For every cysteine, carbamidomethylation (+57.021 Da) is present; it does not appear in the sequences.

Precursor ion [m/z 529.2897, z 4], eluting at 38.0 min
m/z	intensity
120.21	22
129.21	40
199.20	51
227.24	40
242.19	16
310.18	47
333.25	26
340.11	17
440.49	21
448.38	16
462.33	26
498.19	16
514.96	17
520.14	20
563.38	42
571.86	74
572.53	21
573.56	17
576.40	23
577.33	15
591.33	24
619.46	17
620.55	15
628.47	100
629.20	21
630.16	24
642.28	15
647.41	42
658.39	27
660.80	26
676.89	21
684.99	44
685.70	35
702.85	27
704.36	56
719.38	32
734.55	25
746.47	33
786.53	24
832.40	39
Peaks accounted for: 333.25 = y3, 658.39 = y6, 786.53 = y7, 514.96 = y9++, 571.86 = y10++, 628.47 = y11++, 684.99 = y12++, 734.55 = y13++, 576.40 = b5, 647.41 = b6, 746.47 = b7, 619.46 = y11-H2O++ or a6, 120.21 = imm(F)
Match: FDKNAAVLINNQKEPVGTR
Posterior probability: 99%
Elemental formula: C92H152N28O29; Calculated mass: 2113.1280 Da; Mass error: +0.8 ppm; Intensity explained: 39%; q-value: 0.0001; Protein: Large ribosomal subunit protein uL14 (rplN, A9W4T0); Position in protein: 79-97; Order not fixed by the main ion series: F1-A5, N11-Q12, E14-V16, G17-R19

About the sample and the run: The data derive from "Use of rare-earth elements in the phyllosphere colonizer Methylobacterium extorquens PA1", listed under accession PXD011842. Species sampled: Methylorubrum extorquens PA1. Sample details: strain: PA1; material: bacterial cells; setting: in planta (Arabidopsis thaliana phyllosphere). The protease used was trypsin. For these measurements the instrument was Orbitrap Fusion and fragmentation was done by HCD. Fragments were measured at unit resolution, so match them within 0.5 m/z.